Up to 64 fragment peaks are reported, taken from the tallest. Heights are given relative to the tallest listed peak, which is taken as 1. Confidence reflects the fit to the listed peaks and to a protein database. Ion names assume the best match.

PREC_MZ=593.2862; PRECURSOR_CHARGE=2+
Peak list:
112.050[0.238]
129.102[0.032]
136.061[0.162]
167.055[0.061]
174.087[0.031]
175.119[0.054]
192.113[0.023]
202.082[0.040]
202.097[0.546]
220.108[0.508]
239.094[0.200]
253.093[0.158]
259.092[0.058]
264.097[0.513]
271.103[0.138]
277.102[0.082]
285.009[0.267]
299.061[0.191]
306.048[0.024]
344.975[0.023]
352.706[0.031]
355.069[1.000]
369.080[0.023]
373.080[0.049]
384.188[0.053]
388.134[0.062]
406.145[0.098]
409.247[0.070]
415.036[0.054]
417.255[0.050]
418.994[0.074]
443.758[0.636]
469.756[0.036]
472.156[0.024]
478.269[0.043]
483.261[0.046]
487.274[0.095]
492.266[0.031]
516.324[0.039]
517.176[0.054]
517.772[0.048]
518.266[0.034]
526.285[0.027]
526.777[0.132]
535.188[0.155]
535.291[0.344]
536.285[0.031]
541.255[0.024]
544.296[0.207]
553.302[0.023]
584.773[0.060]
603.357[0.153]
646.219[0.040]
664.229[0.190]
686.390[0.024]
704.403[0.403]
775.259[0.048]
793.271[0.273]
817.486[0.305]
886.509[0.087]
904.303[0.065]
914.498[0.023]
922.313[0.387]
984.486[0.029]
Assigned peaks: {"175.119": "y1 +R", "417.255": "y3 +NK", "516.324": "y4 +V", "603.357": "y5 +S", "704.403": "y6 +T", "352.706": "y6(2+)", "817.486": "y7 +I", "409.247": "y7(2+)", "984.486": "y8 +S[+79.9663]", "202.082": "b2 +NS", "369.080": "b3 +S[+79.9663]", "686.390": "y6-H2O", "886.509": "y8-H3PO4", "443.758": "y8-H3PO4(2+)", "487.274": "y9-H3PO4(2+)", "271.103": "b3-H3PO4", "384.188": "b4-H3PO4", "174.087": "a2", "544.296": "precursor-H3PO4(2+)", "584.773": "precursor-NH3(2+)"}
Best candidate: NSS[+79.9663]ITSVNKR - 99%
Chemical formula: C44H81N16O20P; Theoretical neutral mass: 1184.5551 Da; Mass error: +2.3 ppm; Backbone bonds with an ion: 7 of 9; Stretches of unproven order: N1-S2, N8-K9

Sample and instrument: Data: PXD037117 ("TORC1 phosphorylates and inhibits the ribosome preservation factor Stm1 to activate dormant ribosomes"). The study covers Saccharomyces cerevisiae and Homo sapiens. Sample details: extract: phosphopeptides (Fe(III)-IMAC enrichment). Measured on Orbitrap Fusion Lumos.